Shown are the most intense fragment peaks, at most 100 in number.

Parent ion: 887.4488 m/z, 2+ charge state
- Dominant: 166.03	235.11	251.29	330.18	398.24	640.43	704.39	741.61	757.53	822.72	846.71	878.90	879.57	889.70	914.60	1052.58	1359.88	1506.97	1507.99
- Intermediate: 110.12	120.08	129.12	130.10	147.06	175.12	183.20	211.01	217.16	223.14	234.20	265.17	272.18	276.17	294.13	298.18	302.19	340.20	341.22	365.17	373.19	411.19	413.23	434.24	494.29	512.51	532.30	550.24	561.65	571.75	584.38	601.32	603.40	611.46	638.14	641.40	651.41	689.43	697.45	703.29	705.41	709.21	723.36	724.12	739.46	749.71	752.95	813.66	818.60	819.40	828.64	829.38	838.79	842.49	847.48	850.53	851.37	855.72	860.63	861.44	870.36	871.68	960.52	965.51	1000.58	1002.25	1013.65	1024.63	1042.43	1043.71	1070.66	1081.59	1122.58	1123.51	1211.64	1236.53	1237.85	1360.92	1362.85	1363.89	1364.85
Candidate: HPLSDFYPLPLEAM(+15.99)K
ID confidence: secure, 99%
Modifications: oxidation on M14
Formula: C83H124N18O23S
Theoretical neutral mass: 1772.8807 Da
Mass error: +1.3 ppm
Intensity explained: 24%
Bond coverage: 9 of 14
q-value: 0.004
Measured neutral mass: 1772.883 Da
Assigned peaks:
imm(F): 120.08
y1-H2O: 129.12
y1: 147.06
b2-H2O: 217.16
b2: 235.11
y2-H2O: 276.17
y2: 294.13
b3-H2O: 330.18
y3: 365.17
y4: 494.29
b5-H2O: 532.30
b5: 550.24
b6: 697.45
y6: 704.39
y6 isotope: 705.41
p-H2O^2: 878.90
y8: 914.60
b9-H2O: 1052.58
b9: 1070.66

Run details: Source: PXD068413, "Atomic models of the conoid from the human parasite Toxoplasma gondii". The sample originates from Toxoplasma gondii. Peptides were produced with trypsin as the protease. Analysis was carried out on Orbitrap Eclipse. Fragment masses are of low resolution, good to about 0.5 m/z.